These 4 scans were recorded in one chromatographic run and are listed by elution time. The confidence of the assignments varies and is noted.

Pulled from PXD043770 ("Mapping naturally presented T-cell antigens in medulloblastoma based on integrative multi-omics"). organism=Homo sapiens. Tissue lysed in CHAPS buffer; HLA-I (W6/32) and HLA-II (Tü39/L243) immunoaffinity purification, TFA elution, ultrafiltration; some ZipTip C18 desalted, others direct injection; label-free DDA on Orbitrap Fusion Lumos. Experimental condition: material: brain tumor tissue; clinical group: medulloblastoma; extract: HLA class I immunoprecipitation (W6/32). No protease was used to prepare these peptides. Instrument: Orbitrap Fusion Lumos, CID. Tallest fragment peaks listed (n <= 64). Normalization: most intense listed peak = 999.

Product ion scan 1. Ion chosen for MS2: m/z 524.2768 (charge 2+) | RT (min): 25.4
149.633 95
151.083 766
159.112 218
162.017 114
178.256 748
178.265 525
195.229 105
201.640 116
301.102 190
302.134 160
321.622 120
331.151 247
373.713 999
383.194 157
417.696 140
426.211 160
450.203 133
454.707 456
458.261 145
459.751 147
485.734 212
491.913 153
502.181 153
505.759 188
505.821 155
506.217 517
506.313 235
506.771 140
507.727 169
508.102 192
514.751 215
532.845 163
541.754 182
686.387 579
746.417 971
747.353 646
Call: no reliable match

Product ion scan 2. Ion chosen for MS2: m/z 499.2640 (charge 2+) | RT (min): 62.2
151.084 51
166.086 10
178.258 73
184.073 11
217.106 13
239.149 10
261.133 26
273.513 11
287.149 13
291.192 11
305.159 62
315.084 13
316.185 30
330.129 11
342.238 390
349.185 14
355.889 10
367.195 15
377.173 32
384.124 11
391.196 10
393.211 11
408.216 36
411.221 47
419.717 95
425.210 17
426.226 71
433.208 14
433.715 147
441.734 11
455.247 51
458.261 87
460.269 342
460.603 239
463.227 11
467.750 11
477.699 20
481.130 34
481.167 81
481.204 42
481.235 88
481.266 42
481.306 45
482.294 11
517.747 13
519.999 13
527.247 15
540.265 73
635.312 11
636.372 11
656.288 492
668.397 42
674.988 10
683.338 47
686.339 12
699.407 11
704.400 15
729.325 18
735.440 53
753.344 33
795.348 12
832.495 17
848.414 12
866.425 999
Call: no confident match
Some peaks fit a peptide that may have been co-isolated: LPSNDEPIL, charge 2, m/z 499.26; its peaks: 342.24: y3 | 527.25: b5 | 656.29: b6 | 753.34: b7 | 866.43: b8

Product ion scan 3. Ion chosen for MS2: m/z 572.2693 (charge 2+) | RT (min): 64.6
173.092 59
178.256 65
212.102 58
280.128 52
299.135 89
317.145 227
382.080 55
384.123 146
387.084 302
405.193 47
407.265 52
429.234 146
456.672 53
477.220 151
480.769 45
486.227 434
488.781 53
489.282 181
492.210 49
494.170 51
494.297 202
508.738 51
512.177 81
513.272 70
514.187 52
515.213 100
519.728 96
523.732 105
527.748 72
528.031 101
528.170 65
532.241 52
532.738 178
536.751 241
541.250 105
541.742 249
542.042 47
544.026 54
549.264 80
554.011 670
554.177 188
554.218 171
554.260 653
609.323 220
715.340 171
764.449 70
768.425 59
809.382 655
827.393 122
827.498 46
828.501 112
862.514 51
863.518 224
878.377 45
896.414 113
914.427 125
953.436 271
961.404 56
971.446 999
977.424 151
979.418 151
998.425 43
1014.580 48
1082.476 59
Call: no reliable match

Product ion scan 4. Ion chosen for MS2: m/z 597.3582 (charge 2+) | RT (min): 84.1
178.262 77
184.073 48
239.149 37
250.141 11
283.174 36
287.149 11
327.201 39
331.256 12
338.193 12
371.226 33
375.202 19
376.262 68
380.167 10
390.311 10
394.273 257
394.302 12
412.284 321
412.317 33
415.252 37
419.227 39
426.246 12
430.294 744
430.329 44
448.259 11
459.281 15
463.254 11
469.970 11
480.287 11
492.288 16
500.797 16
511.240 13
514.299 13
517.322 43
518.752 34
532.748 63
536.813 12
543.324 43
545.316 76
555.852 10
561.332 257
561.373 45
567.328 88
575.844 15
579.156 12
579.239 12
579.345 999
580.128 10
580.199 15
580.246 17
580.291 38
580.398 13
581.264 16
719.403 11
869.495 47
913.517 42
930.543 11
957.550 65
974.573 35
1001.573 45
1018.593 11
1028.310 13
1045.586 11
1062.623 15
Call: unassigned